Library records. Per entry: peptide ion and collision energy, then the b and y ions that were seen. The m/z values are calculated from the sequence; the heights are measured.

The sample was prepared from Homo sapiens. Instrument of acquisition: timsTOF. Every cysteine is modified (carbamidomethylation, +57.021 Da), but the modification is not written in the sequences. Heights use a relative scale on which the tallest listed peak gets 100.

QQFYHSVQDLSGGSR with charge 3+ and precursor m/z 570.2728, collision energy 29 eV
x=257.124 y=43 [b2]
x=376.194 y=54 [y4]
x=396.177 y=100 [b6++]
x=463.226 y=56 [y5]
x=503.252 y=33 [y10++]
x=567.254 y=75 [b9++]
x=567.256 y=85 [b4]
x=571.781 y=28 [y11++]
x=576.310 y=44 [y6]
x=653.313 y=45 [y12++]
x=691.337 y=44 [y7]
x=726.847 y=27 [y13++]
x=790.876 y=78 [y14++]
x=819.396 y=60 [y8]
x=890.416 y=22 [b7]
x=918.464 y=40 [y9]
x=1005.496 y=29 [y10]
x=1305.618 y=51 [y12]

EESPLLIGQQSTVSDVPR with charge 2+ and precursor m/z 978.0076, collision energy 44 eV
x=272.172 y=57 [y2]
x=371.240 y=82 [y3]
x=443.177 y=21 [b4]
x=486.267 y=17 [y4]
x=556.261 y=22 [b5]
x=573.299 y=58 [y5]
x=669.345 y=84 [b6]
x=672.367 y=55 [y6]
x=773.415 y=22 [y7]
x=782.429 y=70 [b7]
x=839.451 y=12 [b8]
x=860.447 y=53 [y8]
x=967.509 y=20 [b9]
x=988.506 y=27 [y9]
x=1095.568 y=13 [b10]
x=1116.564 y=25 [y10]
x=1173.586 y=100 [y11]
x=1286.670 y=34 [y12]
x=1382.716 y=27 [b13]
x=1399.754 y=17 [y13]
x=1609.891 y=12 [y15]

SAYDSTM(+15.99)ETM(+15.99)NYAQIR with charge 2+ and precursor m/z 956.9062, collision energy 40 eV
x=288.203 y=38 [y2]
x=416.262 y=31 [y3]
x=437.167 y=57 [b4]
x=487.299 y=100 [y4]
x=524.199 y=19 [b5]
x=650.362 y=43 [y5]
x=764.405 y=20 [y6]
x=772.282 y=52 [b7]
x=911.440 y=59 [y7]
x=1002.372 y=28 [b9]
x=1012.488 y=28 [y8]
x=1141.531 y=28 [y9]
x=1263.450 y=39 [b11]
x=1389.614 y=25 [y11]

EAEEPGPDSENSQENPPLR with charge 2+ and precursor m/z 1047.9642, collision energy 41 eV
x=288.203 y=41 [y2]
x=482.309 y=34 [y4]
x=596.352 y=47 [y5]
x=853.453 y=100 [y7]
x=940.485 y=47 [y8]
x=1041.401 y=59 [b10]
x=1054.528 y=67 [y9]
x=1155.444 y=65 [b11]
x=1270.602 y=29 [y11]
x=1613.620 y=56 [b15]
x=1636.756 y=48 [y15]

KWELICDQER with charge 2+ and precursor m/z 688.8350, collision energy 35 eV
x=315.182 y=60 [b2]
x=432.220 y=46 [y3]
x=444.224 y=36 [b3]
x=547.247 y=61 [y4]
x=557.308 y=54 [b4]
x=670.392 y=17 [b5]
x=707.278 y=92 [y5]
x=820.362 y=93 [y6]
x=830.423 y=50 [b6]
x=933.446 y=21 [y7]
x=945.450 y=51 [b7]
x=1062.488 y=100 [y8]
x=1073.508 y=42 [b8]
x=1248.568 y=47 [y9]

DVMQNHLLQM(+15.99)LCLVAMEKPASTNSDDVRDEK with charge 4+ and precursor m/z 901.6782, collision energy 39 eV
x=276.155 y=79 [y2]
x=540.269 y=36 [b9++]
x=547.283 y=100 [y4]
x=613.786 y=70 [b10++]
x=646.352 y=46 [y5]
x=670.328 y=45 [b11++]
x=838.388 y=64 [b7]
x=946.936 y=49 [y17++]
x=951.472 y=39 [b8]
x=963.438 y=37 [y8]
x=996.471 y=46 [y18++]
x=1053.013 y=71 [y19++]
x=1077.481 y=43 [y9]
x=1079.530 y=27 [b9]
x=1226.566 y=31 [b10]
x=1339.650 y=41 [b11]

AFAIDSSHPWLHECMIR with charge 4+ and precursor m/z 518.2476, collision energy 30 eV
x=288.203 y=44 [y2]
x=290.150 y=54 [b3]
x=419.243 y=47 [y3]
x=479.733 y=56 [y7++]
x=572.773 y=58 [y8++]
x=579.274 y=95 [y4]
x=613.304 y=27 [b11++]
x=621.300 y=62 [y9++]
x=708.317 y=63 [y5]
x=733.345 y=57 [y11++]
x=776.861 y=55 [y12++]
x=826.370 y=42 [b14++]
x=834.375 y=88 [y13++]
x=845.376 y=60 [y6]
x=890.917 y=100 [y14++]
x=891.890 y=36 [b15++]
x=926.435 y=24 [y15++]
x=926.437 y=45 [b9]
x=958.460 y=35 [y7]
x=1144.539 y=27 [y8]
x=1225.600 y=22 [b11]
x=1241.592 y=69 [y9]

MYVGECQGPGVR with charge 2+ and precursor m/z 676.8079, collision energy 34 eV
x=295.111 y=33 [b2]
x=394.180 y=29 [b3]
x=428.262 y=51 [y4]
x=451.201 y=52 [b4]
x=485.283 y=54 [y5]
x=580.244 y=34 [b5]
x=613.342 y=19 [y6]
x=740.274 y=21 [b6]
x=773.372 y=48 [y7]
x=868.333 y=19 [b7]
x=902.415 y=41 [y8]
x=925.354 y=19 [b8]
x=959.436 y=100 [y9]
x=1058.505 y=54 [y10]
x=1221.568 y=38 [y11]

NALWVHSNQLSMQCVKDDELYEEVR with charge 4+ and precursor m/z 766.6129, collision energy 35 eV
x=274.187 y=100 [y2]
x=299.171 y=48 [b3]
x=403.230 y=40 [y3]
x=485.251 y=39 [b4]
x=525.759 y=32 [b9++]
x=532.273 y=32 [y4]
x=582.301 y=24 [b10++]
x=648.309 y=79 [y10++]
x=695.336 y=73 [y5]
x=697.844 y=38 [y11++]
x=808.420 y=45 [y6]
x=841.888 y=78 [y13++]
x=907.408 y=59 [y14++]
x=922.453 y=31 [b8]
x=950.924 y=43 [y15++]
x=1007.466 y=30 [y16++]
x=1050.512 y=33 [b9]
x=1063.991 y=35 [b18++]
x=1071.496 y=90 [y17++]
x=1128.512 y=47 [b19++]
x=1128.517 y=43 [y18++]
x=1167.516 y=25 [y9]
x=1185.054 y=25 [b20++]
x=1240.563 y=45 [y20++]

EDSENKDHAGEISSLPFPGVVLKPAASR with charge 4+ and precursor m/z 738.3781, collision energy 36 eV
x=245.077 y=35 [b2]
x=421.266 y=33 [y8++]
x=470.801 y=45 [y9++]
x=478.191 y=27 [b8++]
x=499.311 y=34 [y10++]
x=501.278 y=76 [y5]
x=513.710 y=18 [b9++]
x=542.221 y=30 [b10++]
x=547.838 y=100 [y11++]
x=575.194 y=47 [b5]
x=606.742 y=41 [b11++]
x=621.372 y=13 [y12++]
x=629.373 y=15 [y6]
x=663.284 y=100 [b12++]
x=669.898 y=70 [y13++]
x=703.289 y=29 [b6]
x=706.800 y=41 [b13++]
x=726.440 y=26 [y14++]
x=742.457 y=18 [y7]
x=750.316 y=39 [b14++]
x=769.956 y=30 [y15++]
x=806.858 y=27 [b15++]
x=813.472 y=39 [y16++]
x=818.316 y=18 [b7]
x=841.525 y=33 [y8]
x=870.014 y=29 [y17++]
x=928.919 y=38 [b17++]
x=934.536 y=32 [y18++]
x=955.375 y=20 [b8]
x=963.046 y=13 [y19++]
x=977.445 y=36 [b18++]
x=997.615 y=25 [y10]
x=998.565 y=22 [y20++]
x=1005.956 y=22 [b19++]
x=1026.412 y=18 [b9]
x=1055.490 y=21 [b20++]
x=1083.434 y=19 [b10]
x=1094.668 y=23 [y11]
x=1105.024 y=22 [b21++]
x=1161.566 y=19 [b22++]
x=1212.476 y=21 [b11]
x=1338.789 y=11 [y13]
x=1612.708 y=11 [b15]

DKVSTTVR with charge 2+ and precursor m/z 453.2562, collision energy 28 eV
x=244.129 y=15 [b2]
x=274.187 y=12 [y2]
x=343.198 y=39 [b3]
x=375.235 y=12 [y3]
x=430.230 y=28 [b4]
x=476.283 y=26 [y4]
x=531.277 y=9 [b5]
x=563.315 y=87 [y5]
x=632.325 y=14 [b6]
x=662.383 y=100 [y6]
x=731.393 y=7 [b7]

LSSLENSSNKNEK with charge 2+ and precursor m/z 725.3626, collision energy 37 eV
x=288.155 y=91 [b3]
x=390.198 y=46 [y3]
x=518.293 y=100 [y4]
x=530.282 y=34 [b5]
x=719.368 y=36 [y6]
x=920.443 y=62 [y8]
x=932.432 y=32 [b9]
x=1049.486 y=64 [y9]

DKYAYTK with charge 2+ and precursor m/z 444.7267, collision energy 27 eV
x=244.129 y=80 [b2]
x=248.160 y=70 [y2]
x=407.193 y=52 [b3]
x=411.224 y=53 [y3]
x=478.230 y=29 [b4]
x=482.261 y=42 [y4]
x=641.293 y=45 [b5]
x=645.324 y=100 [y5]
x=742.341 y=33 [b6]
x=773.419 y=66 [y6]